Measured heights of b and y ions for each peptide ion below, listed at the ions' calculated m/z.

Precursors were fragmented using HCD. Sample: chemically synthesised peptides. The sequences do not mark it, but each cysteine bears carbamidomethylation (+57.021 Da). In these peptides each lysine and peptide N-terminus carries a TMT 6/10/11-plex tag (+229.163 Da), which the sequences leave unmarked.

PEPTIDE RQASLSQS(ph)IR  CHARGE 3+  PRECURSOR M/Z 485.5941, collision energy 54
175.119	100	y1
193.639	23	b1^2
257.669	10	b2^2
288.203	23	y2
293.187	6	b3^2
336.703	28	b4^2
386.271	45	b1
393.245	7	b5^2
436.761	6	b6^2
500.790	3	b7^2
514.330	2	b2
585.367	3	b3
672.399	10	b4
872.515	2	b6

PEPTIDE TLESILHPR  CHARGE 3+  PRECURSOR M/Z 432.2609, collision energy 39
175.119	58	y1
205.119	17	y3^2
261.661	5	y4^2
272.172	100	y2
331.218	41	b1
409.231	60	y3
444.302	54	b2
522.315	77	y4
573.345	91	b3
635.399	12	y5
660.377	100	b4
722.431	14	y6
773.461	19	b5
851.473	3	y7
886.545	5	b6

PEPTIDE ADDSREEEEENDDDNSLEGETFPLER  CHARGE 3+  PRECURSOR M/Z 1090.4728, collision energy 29
175.119	36	y1
301.207	4	b1
304.162	5	y2
387.701	6	b5^2
416.234	24	b2
417.246	4	y3
452.222	6	b6^2
514.298	42	y4
516.743	13	b7^2
531.261	91	b3
581.265	20	b8^2
645.786	17	b9^2
661.367	15	y5
710.307	25	b10^2
762.414	25	y6
767.329	9	b11^2
824.842	74	b12^2
882.356	71	b13^2
891.457	4	y7
939.869	100	b14^2
948.479	58	y8
996.891	19	b15^2
1040.407	20	b16^2
1077.521	36	y9
1096.949	15	b17^2
1161.470	38	b18^2
1189.981	6	b19^2
1254.502	20	b20^2
1277.637	17	y11
1290.565	5	b9
1305.026	11	b21^2
1370.079	68	y23^2
1378.560	12	b22^2
1391.680	59	y12
1427.592	15	y24^2
1506.707	36	y13
1621.734	26	y14
1850.804	6	y16

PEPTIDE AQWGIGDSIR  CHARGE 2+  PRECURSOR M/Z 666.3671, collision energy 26
175.119	31	y1
288.203	4	y2
301.207	20	b1
375.235	100	y3
429.266	22	b2
490.262	2	y4
547.283	7	y5
615.345	13	b3
660.367	5	y6
672.367	10	b4
717.389	13	y7
785.451	18	b5
842.472	5	b6
903.468	17	y8
957.499	88	b7
1031.527	22	y9
1044.531	19	b8
1157.615	20	b9

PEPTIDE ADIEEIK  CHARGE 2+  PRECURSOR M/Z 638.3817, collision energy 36
301.207	23	b1
376.276	56	y1
416.234	100	b2
489.360	41	y2
529.318	21	b3
618.402	29	y3
658.361	36	b4
747.445	29	y4
787.404	60	b5
860.529	45	y5
900.488	28	b6
975.556	23	y6

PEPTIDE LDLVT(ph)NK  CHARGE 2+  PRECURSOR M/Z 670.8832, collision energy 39
343.254	29	b1
376.276	26	y1
458.281	100	b2
490.319	30	y2
571.365	37	b3
670.434	25	b4

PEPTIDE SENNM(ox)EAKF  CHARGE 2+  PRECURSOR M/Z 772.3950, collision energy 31
317.202	29	b1
446.245	52	b2
523.344	37	y2
560.288	33	b3
594.381	80	y3
674.331	37	b4
689.855	100	b8^2
723.424	39	y4
821.366	10	b5
870.459	10	y5
950.409	27	b6
984.502	13	y6
1021.446	14	b7
1098.545	23	y7
1227.588	11	y8

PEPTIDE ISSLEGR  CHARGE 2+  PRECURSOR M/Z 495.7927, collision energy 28
175.119	23	y1
232.140	100	y2
343.254	19	b1
430.286	6	b2
517.318	13	b3
561.299	6	y5
630.402	22	b4
648.331	20	y6
759.445	76	b5
816.466	13	b6

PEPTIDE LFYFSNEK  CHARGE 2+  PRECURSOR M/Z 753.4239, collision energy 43
343.254	100	b1
376.276	41	y1
490.323	63	b2
505.318	15	y2
619.361	12	y3
653.386	29	b3
706.393	21	y4
800.454	9	b4
853.462	13	y5
887.486	5	b5
1001.529	3	b6
1016.525	7	y6
1130.572	2	b7
1163.593	6	y7

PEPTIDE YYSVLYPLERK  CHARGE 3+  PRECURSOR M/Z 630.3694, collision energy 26
266.692	100	y2^2
393.234	50	b1
436.282	25	y5^2
667.406	25	y9^2
742.397	50	b4
748.937	75	y10^2
855.481	75	b5
871.556	25	y5
1018.545	50	b6

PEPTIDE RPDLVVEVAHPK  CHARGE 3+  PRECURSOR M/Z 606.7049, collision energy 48
237.168	3	y2^2
299.679	55	b3^2
305.697	1	y3^2
356.221	13	b4^2
376.276	33	y1
386.271	12	b1
405.755	18	b5^2
455.290	11	b6^2
473.328	100	y2
483.324	1	b2
519.811	25	b7^2
569.345	3	b8^2
598.351	20	b3
610.387	2	y3
681.424	1	y4
711.435	7	b4
810.503	7	b5
909.572	4	b6
1038.615	13	b7
1137.683	3	b8
1208.720	1	b9

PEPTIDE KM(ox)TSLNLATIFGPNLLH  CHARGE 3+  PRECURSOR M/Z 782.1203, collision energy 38
156.077	100	y1
269.161	20	y2
294.218	2	b1^2
382.245	4	y3
418.259	1	b3^2
461.775	5	b4^2
496.288	2	y4
518.317	5	b5^2
575.339	34	b6^2
587.428	5	b1
593.341	5	y5
631.881	27	b7^2
650.362	9	y6
667.399	37	b8^2
717.923	62	b9^2
734.464	3	b2
774.465	16	b10^2
797.430	10	y7
847.999	7	b11^2
876.510	10	b12^2
910.515	3	y8
982.058	2	b14^2
1011.562	4	y9
1082.599	2	y10
1149.670	3	b6
1262.754	2	b7
1333.791	3	b8
1434.839	2	b9

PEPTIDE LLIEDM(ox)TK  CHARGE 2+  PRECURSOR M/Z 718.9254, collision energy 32
343.254	100	b1
376.276	66	y1
456.338	54	b2
477.323	12	y2
569.422	29	b3
624.359	19	y3
698.465	19	b4
739.386	6	y4
813.492	36	b5
868.428	10	y5
960.527	2	b6
981.512	8	y6
1061.575	3	b7
1094.596	10	y7